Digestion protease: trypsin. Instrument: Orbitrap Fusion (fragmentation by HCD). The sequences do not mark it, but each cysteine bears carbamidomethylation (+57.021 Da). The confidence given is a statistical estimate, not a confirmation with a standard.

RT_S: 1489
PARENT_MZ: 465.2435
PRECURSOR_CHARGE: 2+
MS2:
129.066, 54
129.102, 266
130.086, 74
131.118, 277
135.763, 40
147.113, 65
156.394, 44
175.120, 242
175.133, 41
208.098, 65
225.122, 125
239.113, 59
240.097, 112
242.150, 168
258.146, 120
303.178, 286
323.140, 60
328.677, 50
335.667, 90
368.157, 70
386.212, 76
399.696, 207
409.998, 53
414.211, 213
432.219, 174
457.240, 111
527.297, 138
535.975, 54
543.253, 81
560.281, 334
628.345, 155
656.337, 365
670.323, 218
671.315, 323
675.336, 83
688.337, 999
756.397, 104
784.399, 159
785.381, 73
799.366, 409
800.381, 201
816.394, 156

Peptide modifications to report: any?
None.

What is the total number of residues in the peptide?
7 amino acid residues.

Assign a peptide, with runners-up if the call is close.
LQQQEQR
P(correct): 0.99

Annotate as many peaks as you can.
175.120,y1
225.122,b2-NH3
242.150,b2
303.178,y2
335.667,y5-H2O++
399.696,y6-H2O++
414.211,y3-H2O
432.219,y3
543.253,y4-NH3
560.281,y4
670.323,y5-H2O
671.315,y5-NH3
688.337,y5
799.366,y6-NH3
816.394,y6

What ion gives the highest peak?
m/z 688.337 is assigned as y5, that is, the last 5 residues (QQEQR), charge 1+.

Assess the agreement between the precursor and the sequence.
Compared with the calculated m/z (465.2436), the error amounts to -0.2 ppm.